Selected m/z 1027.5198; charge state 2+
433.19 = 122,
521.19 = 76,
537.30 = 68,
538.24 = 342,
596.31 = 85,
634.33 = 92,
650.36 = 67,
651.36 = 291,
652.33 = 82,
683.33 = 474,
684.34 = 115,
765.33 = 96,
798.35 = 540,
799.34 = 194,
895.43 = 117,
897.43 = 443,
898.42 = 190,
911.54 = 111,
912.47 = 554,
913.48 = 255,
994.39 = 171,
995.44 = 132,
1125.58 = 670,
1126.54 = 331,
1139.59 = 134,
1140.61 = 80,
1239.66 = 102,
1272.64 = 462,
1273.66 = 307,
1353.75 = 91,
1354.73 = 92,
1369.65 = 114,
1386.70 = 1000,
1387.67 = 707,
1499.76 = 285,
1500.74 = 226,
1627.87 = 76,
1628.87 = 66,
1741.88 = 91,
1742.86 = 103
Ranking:
- QALNQINFIDVDSYGQTK (fairly confident)
Calculated mass: 2053.0116 Da; Mass error: +6.5 ppm; Share of listed intensity explained: 95%; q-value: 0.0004; Organism: Mesomycoplasma hyopneumoniae; Measured neutral mass: 2053.025 Da; Order taken from the database: Q1-L3, I9-D10, G15-K18
Peak identities: 433.19 -> y4; 596.31 -> y5; 683.33 -> y6; 798.35 -> y7; 897.43 -> y8; 1125.58 -> y10; 1272.64 -> y11; 1386.70 -> y12; 1499.76 -> y13; 1627.87 -> y14; 1741.88 -> y15; 994.39 -> y9-H2O; 1369.65 -> y12-NH3; 537.30 -> b5-H2O; 538.24 -> b5-NH3; 650.36 -> b6-H2O; 651.36 -> b6-NH3; 765.33 -> b7-NH3; 911.54 -> b8-H2O; 912.47 -> b8-NH3; 1139.59 -> b10-H2O; 1239.66 -> b11-NH3; 1353.75 -> b12-H2O; 1354.73 -> b12-NH3; 652.33 -> b6-NH3 iso1; 684.34 -> y6 iso1; 799.34 -> y7 iso1; 898.42 -> y8 iso1; 913.48 -> b8-NH3 iso1; 1126.54 -> y10 iso1; 1273.66 -> y11 iso1; 1387.67 -> y12 iso1; 1500.74 -> y13 iso1; 1628.87 -> y14 iso1; 1742.86 -> y15 iso1

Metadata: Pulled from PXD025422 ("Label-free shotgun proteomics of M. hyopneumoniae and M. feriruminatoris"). The study covers Mesomycoplasma hyopneumoniae 232 and Mycoplasma feriruminatoris. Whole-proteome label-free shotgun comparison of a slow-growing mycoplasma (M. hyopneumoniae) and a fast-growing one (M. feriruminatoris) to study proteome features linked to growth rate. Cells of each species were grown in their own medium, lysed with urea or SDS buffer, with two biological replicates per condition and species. Sample details: strain: 232; material: cells; medium: Hayflick medium without glucose with 0.5% sodium pyruvate; time: 48 h growth. Proteins were digested with trypsin. The peptide ions were fragmented by CID; the mass spectrometer was LTQ Orbitrap Velos. MS2 resolution: low (0.5 m/z tolerance).